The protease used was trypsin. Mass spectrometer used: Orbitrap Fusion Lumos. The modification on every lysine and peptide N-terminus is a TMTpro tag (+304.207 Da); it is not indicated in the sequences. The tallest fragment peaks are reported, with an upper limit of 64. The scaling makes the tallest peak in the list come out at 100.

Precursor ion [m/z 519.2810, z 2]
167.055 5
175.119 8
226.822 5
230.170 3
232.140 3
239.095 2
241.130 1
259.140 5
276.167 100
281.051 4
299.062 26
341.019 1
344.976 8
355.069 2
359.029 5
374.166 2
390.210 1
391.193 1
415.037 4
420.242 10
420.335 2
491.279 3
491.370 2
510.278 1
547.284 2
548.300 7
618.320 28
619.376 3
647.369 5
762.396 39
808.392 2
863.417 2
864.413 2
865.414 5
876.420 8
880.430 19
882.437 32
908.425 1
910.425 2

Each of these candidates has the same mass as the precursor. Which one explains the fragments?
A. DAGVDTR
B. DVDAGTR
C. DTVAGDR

A; DAGVDTR.

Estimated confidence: very high, 99%
Peak assignments: y1 (175.12) | y2 (276.17) | y3 (391.19) | y5 (547.28) | y6 (618.32) | b1 (420.24) | b2 (491.28) | b3 (548.30) | b4 (647.37) | b5 (762.40) | y2-NH3 (259.14) | y3-NH3 (374.17) | a4 (619.38) | p-H2O 2+ (510.28)